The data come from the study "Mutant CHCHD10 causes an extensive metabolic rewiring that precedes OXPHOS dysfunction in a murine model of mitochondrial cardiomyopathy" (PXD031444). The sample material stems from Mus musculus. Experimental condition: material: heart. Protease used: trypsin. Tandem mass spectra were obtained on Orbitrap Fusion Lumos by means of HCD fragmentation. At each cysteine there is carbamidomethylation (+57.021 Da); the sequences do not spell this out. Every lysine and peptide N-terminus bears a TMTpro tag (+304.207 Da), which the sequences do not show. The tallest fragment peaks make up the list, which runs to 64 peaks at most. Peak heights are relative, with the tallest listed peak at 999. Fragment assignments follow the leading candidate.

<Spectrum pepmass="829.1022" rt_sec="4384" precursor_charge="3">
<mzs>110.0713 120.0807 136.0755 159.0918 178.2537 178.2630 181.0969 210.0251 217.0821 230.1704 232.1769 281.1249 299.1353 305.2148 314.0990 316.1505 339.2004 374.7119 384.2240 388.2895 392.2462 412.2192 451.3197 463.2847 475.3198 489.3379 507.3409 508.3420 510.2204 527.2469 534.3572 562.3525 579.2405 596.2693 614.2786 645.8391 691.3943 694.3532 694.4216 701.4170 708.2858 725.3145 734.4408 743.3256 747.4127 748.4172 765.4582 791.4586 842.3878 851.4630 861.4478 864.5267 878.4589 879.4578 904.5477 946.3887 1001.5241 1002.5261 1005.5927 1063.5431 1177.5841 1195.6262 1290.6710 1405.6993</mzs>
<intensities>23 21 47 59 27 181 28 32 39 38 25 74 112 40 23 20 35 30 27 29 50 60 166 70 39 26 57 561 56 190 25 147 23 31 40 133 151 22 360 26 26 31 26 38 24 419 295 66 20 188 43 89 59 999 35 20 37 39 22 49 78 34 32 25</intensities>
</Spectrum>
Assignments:
Imm-W	159.0918
internal SE	217.0821
internal PSN-H2O	281.1249
internal PSN	299.1353
cleaved tag	305.2148
internal LDS	316.1505
y3-NH3++	339.2004
b1	392.2462
internal PSNL	412.2192
y1	451.3197
b2	463.2847
y2	508.3420
internal PSNLD	527.2469
a3	534.3572
b3	562.3525
internal PSNLDS	614.2786
b4	691.3943
y3	694.4216
b5	748.4172
y4	765.4582
a6	851.4630
b6-H2O	861.4478
y5	864.5267
b6	879.4578
b8	1063.5431
b9	1177.5841
y8	1195.6262
b10	1290.6710
b11	1405.6993
Potential peptides:
- SAVEGMPSNLDSEVAWGK [very strong]
Modified residues: only the fixed ones | Chemical formula: C96[13C]14H175N23[15N]4O35S | Error: +1.3 ppm | Matched intensity: 76% | Bond coverage: 15 of 17 | Source protein: Dystrophin (Dmd, P11531) | Residues: 1600-1617 | Species: Mus musculus | Measured neutral mass: 2484.285 Da